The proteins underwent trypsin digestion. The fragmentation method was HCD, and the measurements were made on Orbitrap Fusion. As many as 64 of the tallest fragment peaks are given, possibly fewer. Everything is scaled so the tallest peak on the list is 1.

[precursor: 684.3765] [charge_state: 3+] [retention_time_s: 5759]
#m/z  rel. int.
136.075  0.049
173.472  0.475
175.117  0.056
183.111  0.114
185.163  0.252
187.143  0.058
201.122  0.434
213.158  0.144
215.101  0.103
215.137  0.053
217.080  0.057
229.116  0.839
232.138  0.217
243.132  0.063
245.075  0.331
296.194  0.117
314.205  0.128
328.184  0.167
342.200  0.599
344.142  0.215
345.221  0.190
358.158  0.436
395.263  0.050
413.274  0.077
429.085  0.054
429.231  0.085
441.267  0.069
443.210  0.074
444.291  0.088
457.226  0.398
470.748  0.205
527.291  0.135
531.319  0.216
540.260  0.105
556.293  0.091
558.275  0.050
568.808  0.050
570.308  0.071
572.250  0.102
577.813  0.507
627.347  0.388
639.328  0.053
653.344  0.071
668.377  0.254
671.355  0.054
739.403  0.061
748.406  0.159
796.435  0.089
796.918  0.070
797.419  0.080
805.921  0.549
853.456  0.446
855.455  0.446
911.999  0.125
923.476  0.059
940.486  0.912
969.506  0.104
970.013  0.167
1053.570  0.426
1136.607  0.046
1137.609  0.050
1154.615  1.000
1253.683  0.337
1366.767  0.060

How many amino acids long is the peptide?
Its length is 19 residues.

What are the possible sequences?
IDIVDELVTLSGQHSVIGR (confidence 0.99)

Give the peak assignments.
y_1 175.117, y_2 232.138, y_3 345.221, y_4 444.291, y_5 531.319, y_6 668.377, y_7 796.435, y_8 853.456, y_9 940.486, y_9++ 470.748, y_10 1053.570, y_10++ 527.291, y_11 1154.615, y_11++ 577.813, y_12 1253.683, y_12++ 627.347, y_13 1366.767, y_14++ 748.406, y_15++ 805.921, y_16++ 855.455, y_17++ 911.999, y_18++ 969.506, b_2 229.116, b_3 342.200, b_4 441.267, b_5 556.293, y_11-H2O 1136.607, y_11-H2O++ 568.808, y_14-H2O++ 739.403, y_15-H2O++ 796.918, a_2 201.122, a_3 314.205, a_4 413.274, IV-CO internal 185.163, TL-CO internal 187.143, IV internal 213.158, VD internal 215.101, TL internal 215.137, DE-CO internal 217.080, EL internal 243.132, DE internal 245.075, DIV internal 328.184, VDE internal 344.142, DEL internal 358.158, DIVD internal 443.210, IVDE internal 457.226, y_15-H2O++ 13C 797.419, y_18++ 13C 970.013, y_11-H2O 13C 1137.609